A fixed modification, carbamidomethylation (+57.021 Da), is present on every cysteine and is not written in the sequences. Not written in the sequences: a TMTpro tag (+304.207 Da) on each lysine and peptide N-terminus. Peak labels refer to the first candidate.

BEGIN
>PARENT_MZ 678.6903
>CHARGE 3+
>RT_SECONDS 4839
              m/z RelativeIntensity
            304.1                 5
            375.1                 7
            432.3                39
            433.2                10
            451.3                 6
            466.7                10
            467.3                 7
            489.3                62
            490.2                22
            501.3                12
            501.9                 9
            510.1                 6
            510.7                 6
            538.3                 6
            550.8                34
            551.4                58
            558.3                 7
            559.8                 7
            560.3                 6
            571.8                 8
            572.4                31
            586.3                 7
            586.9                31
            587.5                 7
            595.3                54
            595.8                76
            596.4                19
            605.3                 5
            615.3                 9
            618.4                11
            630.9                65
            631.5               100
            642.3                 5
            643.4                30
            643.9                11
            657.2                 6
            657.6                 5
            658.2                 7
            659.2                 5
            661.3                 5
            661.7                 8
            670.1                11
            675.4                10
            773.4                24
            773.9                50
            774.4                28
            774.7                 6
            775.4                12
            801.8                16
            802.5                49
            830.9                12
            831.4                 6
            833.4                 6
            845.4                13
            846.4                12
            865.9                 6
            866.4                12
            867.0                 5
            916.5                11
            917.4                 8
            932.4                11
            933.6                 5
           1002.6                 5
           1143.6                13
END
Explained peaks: y(2) (304.1) | y(3) (375.1) | y(4) (432.3) | y(5) (489.3) | y(6) (675.4) | y(7) (774.4) | y(8) (845.4) | y(9) (916.5) | b(5) (833.4) | b(6) (932.4) | b(6)++ (466.7) | b(8)++ (559.8) | b(9)++ (595.8) | b(10)++ (630.9) | b(12)++ (773.4) | b(13)++ (801.8) | b(14)++ (830.9) | b(15)++ (866.4) | b(3)-H2O (572.4) | b(7)-NH3 (1002.6) | b(8)-H2O++ (550.8) | b(9)-H2O++ (586.3) | y(4) M+1 (433.2) | y(5) M+1 (490.2) | b(6) M+1 (933.6)
Peptide: LDGENVSVAAVWGGAER (very high)
Modifications: only the fixed ones
Molecular formula: C82[13C]7H141N23[15N]2O29
Theoretical neutral mass: 2033.0503 Da
Precursor error: -0.6 ppm
Intensity explained: 46%
Neutral mass: 2033.049 Da

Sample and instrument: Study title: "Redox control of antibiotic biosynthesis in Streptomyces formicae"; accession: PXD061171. organism=Streptomyces formicae. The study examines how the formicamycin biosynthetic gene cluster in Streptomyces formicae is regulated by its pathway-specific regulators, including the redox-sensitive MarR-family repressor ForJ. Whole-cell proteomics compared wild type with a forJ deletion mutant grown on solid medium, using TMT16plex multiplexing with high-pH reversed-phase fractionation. The sample: material: whole-cell biomass; medium: SFM agar; time: 5 days growth. The proteins had been digested by trypsin. Spectra were recorded on Orbitrap Eclipse using CID fragmentation. Fragment m/z values are accurate only to about 0.5.